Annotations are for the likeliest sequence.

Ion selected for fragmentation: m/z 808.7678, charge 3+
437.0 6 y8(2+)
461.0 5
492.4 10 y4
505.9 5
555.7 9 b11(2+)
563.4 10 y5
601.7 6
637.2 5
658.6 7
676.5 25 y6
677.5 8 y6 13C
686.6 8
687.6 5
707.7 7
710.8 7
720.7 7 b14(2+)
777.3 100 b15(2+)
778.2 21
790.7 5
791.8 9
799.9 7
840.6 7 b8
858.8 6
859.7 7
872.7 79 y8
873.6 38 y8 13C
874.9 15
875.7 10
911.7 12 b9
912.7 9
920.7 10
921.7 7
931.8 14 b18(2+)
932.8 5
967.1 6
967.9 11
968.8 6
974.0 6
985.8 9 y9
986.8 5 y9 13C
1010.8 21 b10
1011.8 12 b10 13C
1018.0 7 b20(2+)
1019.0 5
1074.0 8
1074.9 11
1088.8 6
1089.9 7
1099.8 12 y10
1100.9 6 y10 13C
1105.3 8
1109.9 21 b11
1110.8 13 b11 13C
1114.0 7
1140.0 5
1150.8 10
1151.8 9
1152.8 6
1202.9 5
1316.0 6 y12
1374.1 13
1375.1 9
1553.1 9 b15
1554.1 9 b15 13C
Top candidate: AIGDQILEAVVSENLPVLATDEK - possible, 50%; else VVGDQVLEAVVSENLPVLATDEK - possible, 40%
More than one sequence is compatible with the scan.

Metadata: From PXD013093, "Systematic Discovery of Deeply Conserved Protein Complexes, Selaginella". Taxon: Selaginella moellendorffii. Protease used: trypsin. Instrument of acquisition: Orbitrap Fusion Lumos. MS2 resolution: low (0.5 m/z tolerance).